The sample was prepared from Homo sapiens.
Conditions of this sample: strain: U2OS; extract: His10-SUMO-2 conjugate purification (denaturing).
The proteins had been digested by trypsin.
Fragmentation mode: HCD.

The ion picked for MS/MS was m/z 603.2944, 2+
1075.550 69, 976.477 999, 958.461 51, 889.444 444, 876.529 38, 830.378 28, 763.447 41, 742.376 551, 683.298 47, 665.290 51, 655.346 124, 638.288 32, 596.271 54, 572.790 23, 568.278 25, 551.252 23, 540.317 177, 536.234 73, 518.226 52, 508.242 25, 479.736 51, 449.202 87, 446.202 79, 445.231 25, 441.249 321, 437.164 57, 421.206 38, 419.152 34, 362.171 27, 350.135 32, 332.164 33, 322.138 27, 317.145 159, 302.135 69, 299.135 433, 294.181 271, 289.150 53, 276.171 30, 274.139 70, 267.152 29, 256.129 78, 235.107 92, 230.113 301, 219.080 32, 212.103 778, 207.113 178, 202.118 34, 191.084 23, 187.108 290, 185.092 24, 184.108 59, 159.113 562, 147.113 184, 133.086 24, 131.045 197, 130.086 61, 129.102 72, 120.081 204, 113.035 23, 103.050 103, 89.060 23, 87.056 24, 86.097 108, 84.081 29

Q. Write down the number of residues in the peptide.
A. Residues: 10.

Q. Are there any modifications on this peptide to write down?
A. Yes. The peptide carries the following: carbamylation on the N-terminus.

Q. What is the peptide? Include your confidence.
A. [Carbamyl]-SVSFSDVFFK
Assignment confidence: near certain, 99%

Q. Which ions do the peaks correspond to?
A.
y8	976.477
b2-H2O	212.103
int. VS-CO	159.113
y6	742.376
y7	889.444
b3-H2O	299.135
y3	441.249
b2	230.113
int. VS	187.108
y2	294.181
imm(F)	120.081
b1	131.045
y1	147.113
int. SF-CO	207.113
y4	540.317
b3	317.145
y5	655.346
a1	103.050
int. SF	235.107
int. FSDV	449.202
b4-H2O	446.202
y1-H2O	129.102
y9	1075.550
int. SDV	302.135
y1-NH3	130.086
int. SFSD	437.164
a3	289.150
y8-H2O	958.461
y8-H2O^2+	479.736
int. VSFS	421.206
a2	202.118
int. FSD	350.135
y2-H2O	276.171
imm(K-NH3)	84.081
int. SFS	322.138
int. DVF	362.171
y7^2+	445.231

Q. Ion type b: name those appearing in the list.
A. b1, b2 and b3.

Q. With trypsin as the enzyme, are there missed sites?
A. No missed cleavages.